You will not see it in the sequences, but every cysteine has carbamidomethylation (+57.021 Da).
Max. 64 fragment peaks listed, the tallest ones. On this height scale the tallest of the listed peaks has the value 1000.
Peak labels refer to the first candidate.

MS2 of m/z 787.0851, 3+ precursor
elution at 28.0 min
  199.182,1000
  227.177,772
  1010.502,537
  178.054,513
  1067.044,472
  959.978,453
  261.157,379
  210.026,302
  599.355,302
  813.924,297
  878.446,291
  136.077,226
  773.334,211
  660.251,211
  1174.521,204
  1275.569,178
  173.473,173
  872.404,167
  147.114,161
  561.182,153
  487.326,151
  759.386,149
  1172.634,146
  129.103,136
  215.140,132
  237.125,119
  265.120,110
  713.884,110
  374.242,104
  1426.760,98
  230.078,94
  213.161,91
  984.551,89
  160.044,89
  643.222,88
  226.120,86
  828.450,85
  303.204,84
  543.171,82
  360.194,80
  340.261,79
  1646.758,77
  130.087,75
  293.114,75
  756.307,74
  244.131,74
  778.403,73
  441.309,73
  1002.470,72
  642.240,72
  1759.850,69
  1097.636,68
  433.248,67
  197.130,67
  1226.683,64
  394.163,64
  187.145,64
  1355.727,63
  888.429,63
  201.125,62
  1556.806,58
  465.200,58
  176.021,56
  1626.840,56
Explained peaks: 129.103 y1-H2O, 130.087 y1-NH3, 136.077 Imm-Y, 147.114 y1, 187.145 internal IT-CO, 197.130 internal IT-H2O, 199.182 a2, 215.140 internal IT, 227.177 b2, 237.125 internal TY-CO, 244.131 y2-NH3, 261.157 y2, 265.120 internal TY, 293.114 internal YE, 340.261 b3, 374.242 y3, 394.163 internal TYE, 441.309 b4, 465.200 internal TYEA, 487.326 y4, 713.884 y12++, 778.403 y13++, 813.924 y14++, 828.450 y7, 878.446 y15++, 959.978 y16++, 984.551 y8, 1010.502 y17++, 1067.044 y18++, 1097.636 y9, 1226.683 y10, 1355.727 y11, 1426.760 y12, 1626.840 y14
Ranking:
- IIITYEAEAEEIRPEDIINK: very strong
Molecular formula: C105H171N25O36
Explained intensity: 62%
Backbone bonds with an ion: 16 of 19
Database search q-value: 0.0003
Source protein: MoxR-like ATPase in aerotolerance operon (KsCSTR_19160, Q1Q2G9)
Position in protein: 302-321
Stretches of unproven order: P14-D16

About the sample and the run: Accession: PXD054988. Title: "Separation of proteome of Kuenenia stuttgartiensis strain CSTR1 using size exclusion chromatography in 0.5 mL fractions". The sample derives from Candidatus Kuenenia stuttgartensis. Conditions of this sample: run type: fraction series; strain: CSTR1; material: cell extract; extract: size exclusion fraction F3 (0.5 mL); fraction: F3. The protease used was trypsin. How were the spectra acquired? On Orbitrap Fusion, using HCD.